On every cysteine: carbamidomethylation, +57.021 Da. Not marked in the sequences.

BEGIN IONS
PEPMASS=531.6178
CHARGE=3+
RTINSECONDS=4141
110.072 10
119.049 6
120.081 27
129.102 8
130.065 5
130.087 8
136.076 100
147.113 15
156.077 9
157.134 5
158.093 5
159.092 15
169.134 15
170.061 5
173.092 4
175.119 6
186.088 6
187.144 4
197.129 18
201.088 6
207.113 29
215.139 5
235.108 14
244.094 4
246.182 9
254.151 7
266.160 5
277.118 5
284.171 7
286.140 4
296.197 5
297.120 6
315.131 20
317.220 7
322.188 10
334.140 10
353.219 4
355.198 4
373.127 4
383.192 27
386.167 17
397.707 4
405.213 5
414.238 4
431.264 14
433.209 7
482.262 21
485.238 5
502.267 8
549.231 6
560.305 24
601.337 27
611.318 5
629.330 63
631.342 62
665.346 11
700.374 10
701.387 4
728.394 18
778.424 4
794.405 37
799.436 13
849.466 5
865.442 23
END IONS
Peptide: VPVGEFVAYAENAVK
Chance of being right: 0.98
Other possibilities: none found
Modifications: none
Chemical formula: C74H113N17O22
Calculated monoisotopic mass: 1591.8246 Da
Precursor mass error: +4.4 ppm
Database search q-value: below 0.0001
Order not fixed by the main ion series: V1-P2
Annotated peaks: immonium Y = 136.076 | b6 = 629.330 | y6 = 631.342 | y7 = 794.405 | int. AY-CO = 207.113 | immonium F = 120.081 | int. PVGE = 383.192 | a6 = 601.337 | y5 = 560.305 | y8 = 865.442 | b5 = 482.262 | int. AEN = 315.131 | b2 = 197.129 | b7 = 728.394 | int. AENA = 386.167 | a2 = 169.134 | y1 = 147.113 | y4 = 431.264 | int. AY = 235.108 | b8 = 799.436 | int. GEF = 334.140 | y2 = 246.182 | y1-NH3 = 130.087 | y1-H2O = 129.102 | int. PVG = 254.151 | y3 = 317.220 | int. VGEF = 433.209 | int. AE = 201.088 | int. NA = 186.088 | int. AEN-H2O = 297.120 | int. NA-CO = 158.093 | b3 = 296.197 | int. VAYA = 405.213 | b6-H2O = 611.318 | int. EF = 277.118 | int. AE-CO = 173.092 | int. VGE = 286.140 | int. EN = 244.094 | b4 = 353.219 | y7++ = 397.707 | y4-NH3 = 414.238

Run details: Protease: trypsin. Ion dissociation was performed by HCD.